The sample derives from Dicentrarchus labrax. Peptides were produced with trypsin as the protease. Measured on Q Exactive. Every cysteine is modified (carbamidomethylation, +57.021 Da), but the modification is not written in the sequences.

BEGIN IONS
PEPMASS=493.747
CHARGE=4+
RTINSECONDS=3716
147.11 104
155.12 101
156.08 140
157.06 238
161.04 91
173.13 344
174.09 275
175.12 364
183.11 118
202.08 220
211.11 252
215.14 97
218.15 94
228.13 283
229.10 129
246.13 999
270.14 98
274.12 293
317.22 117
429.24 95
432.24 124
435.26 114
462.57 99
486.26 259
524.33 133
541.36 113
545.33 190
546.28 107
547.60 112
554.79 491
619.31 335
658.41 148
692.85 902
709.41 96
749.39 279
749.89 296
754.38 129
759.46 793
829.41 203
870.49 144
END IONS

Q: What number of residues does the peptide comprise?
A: Number of residues: 16.

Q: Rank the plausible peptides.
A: NSICIFEHNMGQPLRR (0.99)

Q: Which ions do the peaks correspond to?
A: 175.12 [y1+], 541.36 [y4+], 429.24 [y7++], 486.26 [y8++], 554.79 [y9++], 619.31 [y10++], 692.85 [y11++], 749.39 [y12++], 829.41 [y13++], 202.08 [b2+], 524.33 [y4-NH3+], 709.41 [y6-NH3+], 546.28 [y9-NH3++], 174.09 [a2+], 246.13 [internal-IC-CO], 274.12 [internal-IC], 749.89 [y12++ iso1]

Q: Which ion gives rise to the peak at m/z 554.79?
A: The signal at m/z 554.79 is annotated y9++: the last 9 residues (HNMGQPLRR), charge 2+.